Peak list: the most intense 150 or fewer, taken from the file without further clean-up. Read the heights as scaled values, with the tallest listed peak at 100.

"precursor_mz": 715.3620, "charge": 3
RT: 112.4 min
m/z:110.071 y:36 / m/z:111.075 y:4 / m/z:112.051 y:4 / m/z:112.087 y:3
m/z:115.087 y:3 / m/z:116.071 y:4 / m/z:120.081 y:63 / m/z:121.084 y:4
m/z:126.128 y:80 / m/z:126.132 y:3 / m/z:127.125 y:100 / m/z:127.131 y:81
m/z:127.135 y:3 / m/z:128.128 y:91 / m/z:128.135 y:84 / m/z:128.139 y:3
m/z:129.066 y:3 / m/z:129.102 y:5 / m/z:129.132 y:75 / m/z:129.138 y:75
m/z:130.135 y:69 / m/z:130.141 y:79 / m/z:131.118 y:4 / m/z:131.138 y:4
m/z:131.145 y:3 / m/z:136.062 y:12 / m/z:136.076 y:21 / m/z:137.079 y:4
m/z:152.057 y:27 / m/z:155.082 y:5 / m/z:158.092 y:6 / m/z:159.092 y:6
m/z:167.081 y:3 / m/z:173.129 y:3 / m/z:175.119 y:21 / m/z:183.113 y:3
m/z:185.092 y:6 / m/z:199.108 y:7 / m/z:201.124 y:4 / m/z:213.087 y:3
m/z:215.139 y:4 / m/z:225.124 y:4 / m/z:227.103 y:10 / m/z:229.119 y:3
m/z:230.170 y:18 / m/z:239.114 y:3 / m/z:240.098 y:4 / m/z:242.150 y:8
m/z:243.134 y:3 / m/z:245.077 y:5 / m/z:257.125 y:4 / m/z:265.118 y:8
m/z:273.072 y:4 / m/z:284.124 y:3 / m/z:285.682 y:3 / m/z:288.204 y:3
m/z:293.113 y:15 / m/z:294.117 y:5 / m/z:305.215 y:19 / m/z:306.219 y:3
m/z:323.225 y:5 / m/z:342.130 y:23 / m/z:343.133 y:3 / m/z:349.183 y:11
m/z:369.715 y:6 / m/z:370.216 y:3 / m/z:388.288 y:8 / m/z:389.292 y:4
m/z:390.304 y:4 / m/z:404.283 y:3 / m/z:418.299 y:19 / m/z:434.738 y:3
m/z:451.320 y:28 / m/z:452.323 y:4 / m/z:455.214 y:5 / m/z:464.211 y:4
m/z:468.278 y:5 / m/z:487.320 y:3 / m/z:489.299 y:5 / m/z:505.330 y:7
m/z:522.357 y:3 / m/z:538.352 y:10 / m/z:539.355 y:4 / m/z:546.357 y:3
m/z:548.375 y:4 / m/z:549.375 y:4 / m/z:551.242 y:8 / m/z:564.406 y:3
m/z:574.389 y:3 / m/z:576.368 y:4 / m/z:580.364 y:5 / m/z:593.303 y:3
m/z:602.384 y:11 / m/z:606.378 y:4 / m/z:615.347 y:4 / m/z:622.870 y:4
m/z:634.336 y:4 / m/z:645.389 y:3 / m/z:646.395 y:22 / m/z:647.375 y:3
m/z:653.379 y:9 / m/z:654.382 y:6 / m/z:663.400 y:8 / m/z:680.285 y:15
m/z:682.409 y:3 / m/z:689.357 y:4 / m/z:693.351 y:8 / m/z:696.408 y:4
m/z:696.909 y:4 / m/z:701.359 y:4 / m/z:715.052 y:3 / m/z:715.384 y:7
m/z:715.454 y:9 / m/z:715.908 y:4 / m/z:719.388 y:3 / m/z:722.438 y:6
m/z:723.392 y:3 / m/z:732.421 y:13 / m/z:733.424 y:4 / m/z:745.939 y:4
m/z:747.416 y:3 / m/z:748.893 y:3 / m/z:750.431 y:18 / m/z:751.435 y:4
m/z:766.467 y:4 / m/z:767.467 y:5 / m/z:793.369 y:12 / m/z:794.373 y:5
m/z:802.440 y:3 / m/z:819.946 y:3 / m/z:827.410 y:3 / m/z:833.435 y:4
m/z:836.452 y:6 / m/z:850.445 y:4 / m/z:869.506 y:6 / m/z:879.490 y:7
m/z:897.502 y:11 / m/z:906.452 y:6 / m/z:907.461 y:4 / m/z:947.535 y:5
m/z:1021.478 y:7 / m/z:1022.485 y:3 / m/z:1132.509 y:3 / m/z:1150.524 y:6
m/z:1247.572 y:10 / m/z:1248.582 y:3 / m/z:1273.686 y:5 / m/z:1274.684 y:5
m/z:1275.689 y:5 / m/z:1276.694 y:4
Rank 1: [TMTpro]-LSTGSFPEDLLESDSSR, high
Mods: a TMTpro tag on the N-terminus | Theoretical neutral mass: 2143.0605 Da | Precursor mass error: +1.7 ppm | Share of listed intensity explained: 66% | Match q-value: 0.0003 | Taxon: Homo sapiens | Precursor neutral mass: 2143.064 Da
Peak labels:
175.119  y(1)
349.183  y(3)
464.211  y(4)
551.242  y(5)
680.285  y(6)
793.369  y(7)
906.452  y(8)
1021.478  y(9)
1150.524  y(10)
1247.572  y(11)
418.299  b(1)
505.330  b(2)
606.378  b(3)
663.400  b(4)
750.431  b(5)
897.502  b(6)
158.092  y(1)-NH3
1132.509  y(10)-H2O
487.320  b(2)-H2O
645.389  b(4)-H2O
732.421  b(5)-H2O
879.490  b(6)-H2O
390.304  a(1)
722.438  a(5)
869.506  a(6)
342.130  internal-PED
455.214  internal-PEDL
112.087  imm R-NH3
120.081  imm F
305.215  tag ion
126.128  reporter
126.132  reporter
127.125  reporter
127.131  reporter
127.135  reporter
128.128  reporter
128.135  reporter
128.139  reporter
129.132  reporter
129.138  reporter
130.135  reporter
130.141  reporter
131.138  reporter
131.145  reporter
121.084  imm F isotope
306.219  tag ion isotope
343.133  internal-PED isotope
733.424  b(5)-H2O isotope
751.435  b(5) isotope
794.373  y(7) isotope
907.461  y(8) isotope
1022.485  y(9) isotope
1248.582  y(11) isotope

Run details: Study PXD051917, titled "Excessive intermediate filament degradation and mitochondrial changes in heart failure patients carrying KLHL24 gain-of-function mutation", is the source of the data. Taxonomy: Homo sapiens. Proteins were cut into peptides with trypsin. The spectra come from Orbitrap Exploris 480, and fragmentation was by HCD.